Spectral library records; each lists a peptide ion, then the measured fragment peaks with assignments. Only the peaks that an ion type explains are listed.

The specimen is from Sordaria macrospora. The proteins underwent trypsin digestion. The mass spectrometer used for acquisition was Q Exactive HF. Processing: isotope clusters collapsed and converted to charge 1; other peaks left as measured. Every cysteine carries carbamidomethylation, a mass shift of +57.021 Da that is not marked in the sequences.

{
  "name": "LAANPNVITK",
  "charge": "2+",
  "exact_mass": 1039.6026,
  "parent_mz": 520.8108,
  "mass_to_charge": [72.082, 74.061, 84.082, 86.097, 87.056, 129.103, 130.087, 147.113, 157.134, 185.129, 248.161, 256.166, 311.173, 361.245, 424.258, 425.214, 574.354, 671.411, 785.454, 856.488, 927.535],
  "height": [21, 4, 25, 100, 8, 41, 7, 16, 62, 67, 15, 10, 22, 9, 10, 5, 5, 73, 14, 27, 7],
  "ann": ["immonium V", "immonium T", "immonium K-NH3", "immonium L/I", "immonium N", "y1-H2O", "y1-NH3", "y1", "a2", "b2", "y2", "b3", "internal-PNV", "y3", "internal-PNVI", "internal-NPNV", "y5", "y6", "y7", "y8", "y9"]
}
Est. probability: 99%

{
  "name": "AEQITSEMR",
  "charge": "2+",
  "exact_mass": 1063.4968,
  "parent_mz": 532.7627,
  "mass_to_charge": [74.061, 84.045, 86.097, 101.072, 102.056, 158.092, 173.093, 175.120, 183.078, 197.128, 201.088, 214.155, 215.139, 242.150, 289.131, 303.142, 306.159, 312.145, 329.145, 435.203, 442.232, 522.234, 605.269, 623.283, 736.367, 846.413, 847.400, 864.424],
  "height": [4, 13, 100, 34, 14, 5, 46, 21, 8, 8, 37, 8, 2, 1, 4, 6, 24, 5, 27, 6, 1, 25, 2, 73, 42, 37, 13, 73],
  "ann": ["immonium T", "immonium E-H2O", "immonium L/I", "immonium Q", "immonium E", "y1-NH3", "a2", "y1", "b2-H2O", "internal-IT-H2O", "b2", "internal-QI-CO", "internal-IT", "internal-QI", "y2-NH3", "y5-H2O 2+", "y2", "y5 2+", "b3", "y3", "b4", "y4", "y5-H2O", "y5", "y6", "y7-H2O", "y7-NH3", "y7"]
}
Est. probability: 90%

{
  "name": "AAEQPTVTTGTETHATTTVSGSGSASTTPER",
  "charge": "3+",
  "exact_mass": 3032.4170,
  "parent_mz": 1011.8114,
  "mass_to_charge": [240.098, 258.109, 272.124, 329.146, 382.172, 399.226, 400.183, 401.219, 502.263, 598.281, 603.306, 679.344, 690.340, 697.354, 761.378, 848.419, 905.431, 992.464, 1049.489, 1109.508, 1136.520, 1160.052, 1160.537, 1169.057, 1218.589, 1235.587, 1269.113, 1308.626, 1336.636, 1372.655, 1381.653, 1437.683, 1538.731, 1609.764, 1746.831, 1847.878, 2134.987, 2236.035, 2418.124, 2519.182, 2616.219, 2634.229, 2744.310],
  "height": [10, 10, 10, 3, 1, 1, 5, 5, 2, 1, 2, 1, 6, 1, 3, 3, 6, 5, 12, 1, 26, 1, 3, 7, 2, 7, 2, 3, 6, 3, 2, 7, 10, 9, 4, 5, 8, 7, 2, 2, 12, 100, 2],
  "ann": ["internal-EQ-H2O", "internal-EQ", "b3", "internal-AEQ", "b4-H2O", "internal-PTVT", "b4", "y3", "y4", "b6", "y5", "b7-H2O", "y6", "b7", "y7", "y8", "y9", "y10", "y11", "y23-H2O 2+", "y12", "y24-H2O 2+", "y24-NH3 2+", "y24 2+", "y25 2+", "y13", "y26 2+", "y27-H2O 2+", "y14", "y28-H2O 2+", "y28 2+", "y15", "y16", "y17", "y18", "y19", "y22", "y23", "y25-H2O", "y26-H2O", "b28-NH3", "y27", "y28-H2O"]
}
Est. probability: 99%

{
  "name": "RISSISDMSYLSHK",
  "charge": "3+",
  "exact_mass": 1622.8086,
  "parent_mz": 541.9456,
  "mass_to_charge": [129.103, 130.087, 136.076, 147.113, 266.159, 284.169, 353.193, 371.203, 416.263, 426.248, 444.257, 484.290, 529.350, 557.341, 626.355, 644.381, 647.353, 662.327, 734.385, 759.402, 865.420, 890.438, 977.464],
  "height": [43, 11, 41, 20, 8, 18, 6, 27, 11, 10, 47, 20, 13, 32, 3, 4, 21, 8, 45, 100, 10, 8, 6],
  "ann": ["y1-H2O", "y1-NH3", "immonium Y", "y1", "y2-H2O", "y2", "y3-H2O", "y3", "a4", "b4-H2O", "b4", "y4", "a5", "b5", "b6-H2O", "b6", "y5", "b12-NH3 2+", "y6", "b7", "y7", "b8", "b9"]
}
Est. probability: 99%

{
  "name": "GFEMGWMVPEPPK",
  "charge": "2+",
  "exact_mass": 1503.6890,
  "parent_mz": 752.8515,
  "mass_to_charge": [159.092, 177.103, 205.098, 244.166, 323.208, 334.140, 341.219, 375.149, 567.315, 666.385, 708.287, 797.425, 983.505, 1040.525, 1171.570, 1300.613],
  "height": [10, 43, 38, 14, 6, 28, 100, 9, 61, 22, 5, 31, 18, 45, 18, 6],
  "ann": ["immonium W", "a2", "b2", "y2", "y3-H2O", "b3", "y3", "internal-MGW", "y5", "y6", "b6", "y7", "y8", "y9", "y10", "y11"]
}
Est. probability: 99%